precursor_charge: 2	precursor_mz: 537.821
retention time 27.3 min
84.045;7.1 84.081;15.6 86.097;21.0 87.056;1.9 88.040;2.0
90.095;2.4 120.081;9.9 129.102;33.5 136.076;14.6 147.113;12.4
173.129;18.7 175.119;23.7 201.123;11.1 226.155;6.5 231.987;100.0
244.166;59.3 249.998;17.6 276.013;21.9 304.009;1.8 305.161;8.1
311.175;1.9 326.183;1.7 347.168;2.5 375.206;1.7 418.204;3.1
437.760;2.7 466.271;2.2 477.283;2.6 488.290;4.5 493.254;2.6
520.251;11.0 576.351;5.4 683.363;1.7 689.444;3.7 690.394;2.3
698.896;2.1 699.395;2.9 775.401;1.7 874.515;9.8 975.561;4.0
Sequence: VTGQIVAMKK - 99%
Modifications: none | Calculated mass: 1073.6267 Da | Cleavages seen: 6 of 9 | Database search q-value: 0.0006
What each peak is: immonium Q-NH3 = 84.05, immonium K-NH3 = 84.08, immonium L/I = 86.10, y1-H2O = 129.10, y1 = 147.11, a2 = 173.13, b2 = 201.12, y8^2 = 437.76, y4 = 477.28, y9^2 = 488.29, y5 = 576.35, y6 = 689.44, y8 = 874.52, y9 = 975.56

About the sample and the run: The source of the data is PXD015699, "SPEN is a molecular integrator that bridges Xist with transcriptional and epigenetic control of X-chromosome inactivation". Taxon: Mus musculus. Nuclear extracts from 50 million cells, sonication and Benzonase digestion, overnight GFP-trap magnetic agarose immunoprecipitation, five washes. Conditions of this sample: material: nuclear extract; extract: GFP-trap immunoprecipitate. Cleaved with trypsin. Instrument: Q Exactive HF-X, HCD.